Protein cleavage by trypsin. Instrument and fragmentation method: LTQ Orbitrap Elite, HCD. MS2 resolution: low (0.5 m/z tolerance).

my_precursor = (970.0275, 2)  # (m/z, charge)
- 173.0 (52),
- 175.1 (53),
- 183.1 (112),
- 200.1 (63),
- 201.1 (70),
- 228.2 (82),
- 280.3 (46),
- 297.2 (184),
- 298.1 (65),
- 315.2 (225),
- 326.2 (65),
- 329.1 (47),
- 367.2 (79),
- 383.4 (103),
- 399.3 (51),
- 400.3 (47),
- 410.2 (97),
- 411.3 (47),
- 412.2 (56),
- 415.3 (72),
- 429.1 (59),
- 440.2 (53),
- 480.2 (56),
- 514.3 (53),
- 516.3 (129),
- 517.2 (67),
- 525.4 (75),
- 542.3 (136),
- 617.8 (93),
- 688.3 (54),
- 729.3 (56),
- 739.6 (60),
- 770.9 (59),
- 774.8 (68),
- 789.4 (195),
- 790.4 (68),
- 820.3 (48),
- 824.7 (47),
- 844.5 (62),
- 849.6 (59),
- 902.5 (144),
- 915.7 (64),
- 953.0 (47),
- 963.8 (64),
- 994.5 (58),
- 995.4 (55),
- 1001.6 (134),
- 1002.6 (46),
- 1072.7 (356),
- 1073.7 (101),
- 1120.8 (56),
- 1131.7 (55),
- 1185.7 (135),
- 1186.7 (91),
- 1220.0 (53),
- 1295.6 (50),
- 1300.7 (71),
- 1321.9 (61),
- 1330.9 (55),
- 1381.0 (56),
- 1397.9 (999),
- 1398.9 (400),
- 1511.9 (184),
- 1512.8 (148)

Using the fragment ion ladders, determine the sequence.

The precursor's neutral mass is 1938.040 Da, given m/z 970.0275 and charge 2+.

y series, read from the C-terminus, starting from water plus a proton (19.018):
y1 175.1: +156.1 = R
y 516.3: +341.2 = an open gap
y 688.3: +172.0 = a gap that could be A + T, or D + G
y 789.4: +101.1 = T
y 902.5: +113.1 = L/I
y 1001.6: +99.1 = V
y 1072.7: +71.1 = A
y 1185.7: +113.0 = L/I
y 1300.7: +115.0 = D
y 1397.9: +97.2 = P
y 1511.9: +114.0 = N
Going from the last y ion to the whole peptide (MH+): 427.1 = an open gap

The b ladder begins at 1.007 (a proton) and is read from the N-terminus:
b2 228.2: +227.2 = a gap that could be A + R, or K/Q + V, or L/I + N
b3 315.2: +87.0 = S
b5 542.3: +227.1 = a gap that could be A + R, or K/Q + V, or L/I + N

Across the two ladders, b 315.2 to the complement of y 1511.9: 113.0 = L/I

Result: {227.2}SLNPDLAVLT{172.0}{341.2}R, incomplete where a mass is shown. L is written for L/I.

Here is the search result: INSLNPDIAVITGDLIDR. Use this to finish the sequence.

227.2 Da is IN, whose residues add up to 227.127.
172.0 Da is GD, whose residues add up to 172.048.
341.2 Da is LID, whose residues add up to 341.195.
Its calculated mass is 1938.042 Da, and the precursor gives 1938.040.

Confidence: very high, 99%
Identified fragments: 175.1: y1, 200.1: a2, 228.2: b2, 297.2: b3-H2O, 315.2: b3, 410.2: b4-H2O, 514.3: a5, 516.3: y4, 525.4: b5-NH3, 542.3: b5, 688.3: y6, 789.4: y7, 790.4: y7 isotope, 849.6: b8-H2O, 902.5: y8, 1001.6: y9, 1002.6: y9 isotope, 1072.7: y10, 1073.7: y10 isotope, 1185.7: y11, 1186.7: y11 isotope, 1300.7: y12, 1397.9: y13, 1398.9: y13 isotope, 1511.9: y14, 1512.8: y14 isotope